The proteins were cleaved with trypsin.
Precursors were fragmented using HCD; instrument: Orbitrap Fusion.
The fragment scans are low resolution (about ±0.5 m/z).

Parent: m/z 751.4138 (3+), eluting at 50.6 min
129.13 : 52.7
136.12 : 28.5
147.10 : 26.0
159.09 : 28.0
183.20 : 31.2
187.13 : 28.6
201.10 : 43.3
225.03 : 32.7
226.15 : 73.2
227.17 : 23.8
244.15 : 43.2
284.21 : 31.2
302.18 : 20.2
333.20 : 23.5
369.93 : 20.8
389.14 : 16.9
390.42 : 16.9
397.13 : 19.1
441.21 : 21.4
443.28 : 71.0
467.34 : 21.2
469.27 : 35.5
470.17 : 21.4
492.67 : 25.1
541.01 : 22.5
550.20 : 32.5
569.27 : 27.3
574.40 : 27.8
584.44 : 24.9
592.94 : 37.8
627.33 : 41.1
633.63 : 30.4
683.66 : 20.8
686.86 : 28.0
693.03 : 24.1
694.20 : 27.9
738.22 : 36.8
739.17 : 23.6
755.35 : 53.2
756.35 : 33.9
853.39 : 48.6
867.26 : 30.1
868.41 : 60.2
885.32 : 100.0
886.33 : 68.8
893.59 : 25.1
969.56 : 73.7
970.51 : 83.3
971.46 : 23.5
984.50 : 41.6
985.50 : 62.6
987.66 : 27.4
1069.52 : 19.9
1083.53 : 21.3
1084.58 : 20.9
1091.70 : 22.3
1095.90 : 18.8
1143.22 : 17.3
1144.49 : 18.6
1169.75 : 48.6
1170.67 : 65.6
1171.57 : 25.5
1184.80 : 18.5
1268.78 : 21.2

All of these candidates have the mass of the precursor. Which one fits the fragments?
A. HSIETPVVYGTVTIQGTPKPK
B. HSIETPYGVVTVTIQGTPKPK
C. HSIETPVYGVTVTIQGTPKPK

Option: B; peptide: HSIETPYGVVTVTIQGTPKPK.

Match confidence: almost certain
Peak annotations:
| m/z | ion |
|---|---|
| 885.32 | b8+ |
| 969.56 | y9+ |
| 226.15 | y2-H2O+ |
| 443.28 | b8++ |
| 886.33 | b8+ isotope |
| 868.41 | y8+ |
| 755.35 | y7+ |
| 129.13 | y1-H2O+ |
| 1169.75 | y11+ |
| 244.15 | y2+ |
| 984.50 | b9+ |
| 627.33 | y6+ |
| 592.94 | b11++ |
| 469.27 | y4+ |
| 756.35 | y7+ isotope |
| 225.03 | b2+ |
| 550.20 | b5-H2O+ |
| 136.12 | Imm-Y |
| 147.10 | y1+ |
| 893.59 | y17++ |
| 492.67 | b9++ |
| 693.03 | b13++ |
| 333.20 | b6++ |
| 1083.53 | b10+ |
| 1268.78 | y12+ |